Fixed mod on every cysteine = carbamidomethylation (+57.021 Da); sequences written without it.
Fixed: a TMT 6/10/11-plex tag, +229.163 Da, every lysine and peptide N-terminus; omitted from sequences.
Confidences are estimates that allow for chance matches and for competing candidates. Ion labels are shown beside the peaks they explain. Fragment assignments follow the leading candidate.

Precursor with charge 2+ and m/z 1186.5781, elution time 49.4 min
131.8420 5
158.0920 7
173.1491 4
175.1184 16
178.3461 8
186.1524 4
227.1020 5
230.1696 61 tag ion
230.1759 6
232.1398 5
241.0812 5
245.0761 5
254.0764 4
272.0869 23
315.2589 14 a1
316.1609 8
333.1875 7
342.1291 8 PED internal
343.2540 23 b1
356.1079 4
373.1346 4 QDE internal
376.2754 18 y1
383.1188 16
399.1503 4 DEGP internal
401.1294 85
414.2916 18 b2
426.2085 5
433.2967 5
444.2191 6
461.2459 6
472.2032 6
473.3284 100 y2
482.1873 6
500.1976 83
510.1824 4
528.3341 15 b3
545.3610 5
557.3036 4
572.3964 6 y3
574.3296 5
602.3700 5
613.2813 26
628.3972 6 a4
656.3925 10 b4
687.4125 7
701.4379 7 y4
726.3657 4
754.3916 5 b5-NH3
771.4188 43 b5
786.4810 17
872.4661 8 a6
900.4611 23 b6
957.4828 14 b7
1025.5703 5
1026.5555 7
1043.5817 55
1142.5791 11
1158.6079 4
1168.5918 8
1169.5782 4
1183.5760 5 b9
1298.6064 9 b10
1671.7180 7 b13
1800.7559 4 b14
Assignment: LANQDEGPEDEEDEVPK (confidence 99%)
Modifications: only the fixed ones | Molecular formula: C94[13C]8H160N22[15N]2O40 | Calculated mass: 2371.1433 Da | Matched intensity: 45% | Protein: Coiled-coil and C2 domain-containing protein 1A (CC2D1A, Q6P1N0) | Position in protein: 435-451 | Stretches of unproven order: P8-E9, E11-D13

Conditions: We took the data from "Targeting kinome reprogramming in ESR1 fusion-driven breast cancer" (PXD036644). The study covers Homo sapiens and Mus musculus. The study profiles proteome, phosphoproteome and enriched kinome of estrogen receptor-positive breast cancer patient-derived xenograft tumors, including ESR1 fusion-driven models, to find kinase reprogramming that could be targeted. Tumors were compared in multiplexed TMT experiments with deep fractionation and by targeted kinobead assays. Digestion protease: trypsin. Mass spectrometer LTQ Orbitrap, fragmentation HCD.